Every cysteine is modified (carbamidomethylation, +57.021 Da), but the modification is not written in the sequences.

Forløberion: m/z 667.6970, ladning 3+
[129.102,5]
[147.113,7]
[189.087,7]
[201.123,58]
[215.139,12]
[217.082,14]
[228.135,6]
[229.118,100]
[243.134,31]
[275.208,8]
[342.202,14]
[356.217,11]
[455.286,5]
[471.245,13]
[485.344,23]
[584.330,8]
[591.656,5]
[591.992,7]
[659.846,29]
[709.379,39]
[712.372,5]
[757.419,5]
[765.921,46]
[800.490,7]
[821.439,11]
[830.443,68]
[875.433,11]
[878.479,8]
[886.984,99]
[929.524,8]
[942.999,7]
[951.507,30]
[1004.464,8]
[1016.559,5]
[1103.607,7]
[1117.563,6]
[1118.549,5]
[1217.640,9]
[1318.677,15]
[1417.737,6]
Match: VEIELVTNSSESLDPIKK - high, 99%
Modifications: none | Molecular formula: C87H149N21O32 | Calculated monoisotopic mass: 2000.0678 Da | Explained intensity: 92% | From protein: Pre-mRNA-splicing factor ATP-dependent RNA helicase-like protein cdc28 (cdc28, Q10752) | Protein positions: 944-961 | Taxon: Schizosaccharomyces pombe | Observed mass: 2000.069 Da | Residues whose order the peaks leave open: N8-S9, S12-D14, P15-I16
Fragment ions: [(129.102, "y(1)-18"), (147.113, "y(1)"), (189.087, "int SE-28"), (201.123, "a(2)"), (215.139, "int EI-28"), (217.082, "int SE"), (229.118, "b(2)"), (243.134, "int EI"), (275.208, "y(2)"), (342.202, "b(3)"), (356.217, "int IEL"), (455.286, "int IELV"), (471.245, "b(4)"), (485.344, "y(4)"), (584.330, "b(5)"), (591.656, "y(16)^3"), (591.992, "y(16)^3+i"), (659.846, "y(12)^2"), (709.379, "y(13)^2"), (765.921, "y(14)^2"), (800.490, "y(7)"), (821.439, "y(15)-18^2"), (830.443, "y(15)^2"), (878.479, "y(16)-17^2"), (886.984, "y(16)^2"), (929.524, "y(8)"), (942.999, "y(17)-17^2"), (951.507, "y(17)^2"), (1016.559, "y(9)"), (1217.640, "y(11)"), (1318.677, "y(12)")]

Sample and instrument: The sample derives from Schizosaccharomyces pombe. Conditions of this sample: strain: h- cwf28-TAP::KanMX4; genotype: Cwf28 C-terminally TAP-tagged; material: tandem affinity purification eluate from cells; treatment: bait: Cwf28-TAP; medium: YE + 5S, 32 °C; extract: tandem affinity purification, tryptic digest. For digestion, trypsin was used. Which instrument and fragmentation? LTQ Orbitrap Elite and HCD.